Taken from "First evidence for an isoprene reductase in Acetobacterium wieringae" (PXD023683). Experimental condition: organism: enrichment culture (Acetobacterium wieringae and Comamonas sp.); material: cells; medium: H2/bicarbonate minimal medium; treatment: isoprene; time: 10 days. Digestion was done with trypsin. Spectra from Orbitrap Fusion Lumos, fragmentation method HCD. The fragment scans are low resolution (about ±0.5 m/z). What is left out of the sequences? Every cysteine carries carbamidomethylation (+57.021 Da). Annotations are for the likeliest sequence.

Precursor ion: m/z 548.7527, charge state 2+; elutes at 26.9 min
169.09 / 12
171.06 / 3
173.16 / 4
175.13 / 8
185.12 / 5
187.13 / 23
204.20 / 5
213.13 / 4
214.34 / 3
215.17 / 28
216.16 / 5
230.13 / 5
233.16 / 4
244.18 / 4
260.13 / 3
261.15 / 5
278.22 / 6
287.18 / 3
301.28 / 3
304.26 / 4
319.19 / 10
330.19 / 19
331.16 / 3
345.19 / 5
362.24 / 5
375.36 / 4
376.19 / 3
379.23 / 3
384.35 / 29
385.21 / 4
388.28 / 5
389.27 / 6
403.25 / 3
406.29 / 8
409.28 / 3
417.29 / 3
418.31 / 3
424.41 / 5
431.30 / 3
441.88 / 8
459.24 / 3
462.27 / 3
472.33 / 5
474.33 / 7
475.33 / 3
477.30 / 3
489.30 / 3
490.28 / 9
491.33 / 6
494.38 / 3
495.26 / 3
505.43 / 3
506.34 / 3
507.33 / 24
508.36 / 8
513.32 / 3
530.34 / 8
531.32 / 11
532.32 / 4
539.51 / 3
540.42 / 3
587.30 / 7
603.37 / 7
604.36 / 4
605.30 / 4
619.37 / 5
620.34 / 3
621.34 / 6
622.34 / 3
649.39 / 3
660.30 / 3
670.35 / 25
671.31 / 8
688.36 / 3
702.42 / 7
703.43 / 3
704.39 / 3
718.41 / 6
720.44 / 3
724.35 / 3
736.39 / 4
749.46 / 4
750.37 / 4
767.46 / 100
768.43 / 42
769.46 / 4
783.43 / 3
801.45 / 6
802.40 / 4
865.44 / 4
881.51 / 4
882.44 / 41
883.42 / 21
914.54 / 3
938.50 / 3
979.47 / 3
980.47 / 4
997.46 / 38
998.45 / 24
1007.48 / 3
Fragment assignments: 187.13 = a2; 215.17 = b2; 261.15 = y2-NH3; 278.22 = y2; 330.19 = b3; 384.35 = y6++; 388.28 = y3-H2O; 389.27 = y3-NH3; 406.29 = y3; 409.28 = b4-H2O; 441.88 = y7++; 489.30 = y4-H2O; 490.28 = y4-NH3 or y8-H2O++; 507.33 = y4; 508.36 = y4 isotope; 670.35 = y5; 671.31 = y5 isotope; 749.46 = y6-H2O; 767.46 = y6; 768.43 = y6 isotope; 801.45 = b7-H2O; 865.44 = y7-NH3; 882.44 = y7; 883.42 = y7 isotope; 979.47 = y8-H2O; 980.47 = y8-NH3; 997.46 = y8; 998.45 = y8 isotope
Shortlist:
  VDDPYTQMK - 99%
Elemental formula: C47H73N11O17S
Calculated mass: 1095.4907 Da
Precursor error: +0.2 ppm